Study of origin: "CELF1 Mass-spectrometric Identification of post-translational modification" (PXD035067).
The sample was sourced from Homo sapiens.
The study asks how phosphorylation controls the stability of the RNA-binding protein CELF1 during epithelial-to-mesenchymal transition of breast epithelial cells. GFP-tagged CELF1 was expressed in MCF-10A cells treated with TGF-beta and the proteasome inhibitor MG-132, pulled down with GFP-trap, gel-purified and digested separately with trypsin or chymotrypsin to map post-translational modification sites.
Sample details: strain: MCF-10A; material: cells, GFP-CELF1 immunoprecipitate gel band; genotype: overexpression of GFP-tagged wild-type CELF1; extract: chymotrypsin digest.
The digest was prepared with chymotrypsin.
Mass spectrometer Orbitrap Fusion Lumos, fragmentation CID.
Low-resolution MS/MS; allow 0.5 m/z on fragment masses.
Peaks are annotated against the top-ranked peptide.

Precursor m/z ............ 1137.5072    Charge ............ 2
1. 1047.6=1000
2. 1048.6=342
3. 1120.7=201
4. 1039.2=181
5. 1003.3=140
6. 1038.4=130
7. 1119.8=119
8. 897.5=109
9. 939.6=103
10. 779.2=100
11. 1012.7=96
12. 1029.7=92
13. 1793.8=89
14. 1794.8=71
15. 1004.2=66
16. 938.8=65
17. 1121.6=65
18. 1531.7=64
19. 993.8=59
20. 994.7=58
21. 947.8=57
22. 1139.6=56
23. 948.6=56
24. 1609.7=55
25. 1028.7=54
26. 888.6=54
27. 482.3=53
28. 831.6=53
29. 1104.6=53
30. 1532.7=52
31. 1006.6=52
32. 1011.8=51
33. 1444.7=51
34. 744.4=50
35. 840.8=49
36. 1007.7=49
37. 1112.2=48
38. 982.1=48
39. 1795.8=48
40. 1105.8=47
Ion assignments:
  1531.7 y15
  482.3 y4
  1532.7 y15 isotope
  1444.7 y14
Leading candidate: NGGLGSSGLSN[Deamidated]GTGSTMEALTQAY
Confidence: 25%
Runners-up: N[Deamidated]GGLGSSGLSNGTGSTMEALTQAY, 15%
The peaks do not settle the modification site.